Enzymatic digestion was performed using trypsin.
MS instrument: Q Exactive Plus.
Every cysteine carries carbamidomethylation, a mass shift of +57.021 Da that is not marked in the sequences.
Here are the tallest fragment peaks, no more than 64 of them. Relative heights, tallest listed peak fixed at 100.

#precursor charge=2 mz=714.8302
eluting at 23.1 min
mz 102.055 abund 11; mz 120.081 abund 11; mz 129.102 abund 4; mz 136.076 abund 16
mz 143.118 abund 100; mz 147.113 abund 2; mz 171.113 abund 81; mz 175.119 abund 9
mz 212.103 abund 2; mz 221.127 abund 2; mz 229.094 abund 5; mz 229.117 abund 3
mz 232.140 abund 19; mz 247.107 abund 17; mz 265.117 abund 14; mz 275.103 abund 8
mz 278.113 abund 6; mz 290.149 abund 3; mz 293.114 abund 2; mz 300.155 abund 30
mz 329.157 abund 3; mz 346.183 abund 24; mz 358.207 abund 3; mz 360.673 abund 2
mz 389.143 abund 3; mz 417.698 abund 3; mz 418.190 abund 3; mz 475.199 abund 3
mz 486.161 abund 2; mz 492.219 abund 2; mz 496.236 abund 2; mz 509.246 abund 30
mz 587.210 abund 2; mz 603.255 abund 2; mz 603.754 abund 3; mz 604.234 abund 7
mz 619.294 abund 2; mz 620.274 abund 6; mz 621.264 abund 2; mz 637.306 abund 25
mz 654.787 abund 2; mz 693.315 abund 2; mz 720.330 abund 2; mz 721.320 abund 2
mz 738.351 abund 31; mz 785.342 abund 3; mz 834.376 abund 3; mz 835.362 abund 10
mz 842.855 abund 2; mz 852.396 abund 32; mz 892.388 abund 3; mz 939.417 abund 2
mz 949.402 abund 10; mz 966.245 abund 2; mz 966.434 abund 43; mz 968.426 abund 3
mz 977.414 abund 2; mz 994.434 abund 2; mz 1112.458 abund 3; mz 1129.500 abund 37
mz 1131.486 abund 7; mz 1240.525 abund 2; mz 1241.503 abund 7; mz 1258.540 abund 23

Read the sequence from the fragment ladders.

Converting the precursor at m/z 714.8302 (2+) to neutral mass gives 1427.646 Da.

y series, read from the C-terminus, starting from water plus a proton (19.018):
y1 175.119: +156.101 = R
y2 232.140: +57.021 = G
y3 346.183: +114.043 = N
y4 509.246: +163.063 = Y
y5 637.306: +128.060 = Q
y6 738.351: +101.045 = T
y7 852.396: +114.045 = N
y8 966.434: +114.038 = N
y9 1129.500: +163.066 = Y
y10 1258.540: +129.040 = E
From the last y ion to the intact peptide (MH+): 170.11 = a mass that would fit A + V, or G + L/I

Reading from the N-terminal end, the b series starts at a proton (1.007):
b2 171.113: +170.106 = a mass that would fit A + V, or G + L/I
b3 300.155: +129.042 = E

Result: <gap 170.106>EYNNTQYNGR, incomplete where a mass is shown.

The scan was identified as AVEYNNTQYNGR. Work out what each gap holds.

- AV: calculated 170.106, observed 170.106
Peptide mass: 1427.643 Da (calculated).

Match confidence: 99%
Peak identities:
| m/z | ion |
|---|---|
| 143.118 | a2 |
| 171.113 | b2 |
| 966.434 | y8 |
| 1129.500 | y9 |
| 852.396 | y7 |
| 738.351 | y6 |
| 509.246 | y4 |
| 300.155 | b3 |
| 637.306 | y5 |
| 346.183 | y3 |
| 1258.540 | y10 |
| 232.140 | y2 |
| 136.076 | Imm-Y |
| 265.117 | internal EY-28 |
| 102.055 | Imm-E |
| 949.402 | y8-17 |
| 835.362 | y7-17 |
| 175.119 | y1 |
| 275.103 | internal EY-18 |
| 620.274 | y5-17 |
| 278.113 | internal YN |
| 229.094 | internal NN |
| 418.190 | y7-17^2 |
| 834.376 | y7-18 |
| 229.117 | internal VE |
| 417.698 | y7-18^2 |
| 329.157 | y3-17 |
| 492.219 | y4-17 |
| 621.264 | y10-17^2 |
| 1240.525 | y10-18 |
| 293.114 | internal EY |
| 721.320 | y6-17 |
| 360.673 | y6-18^2 |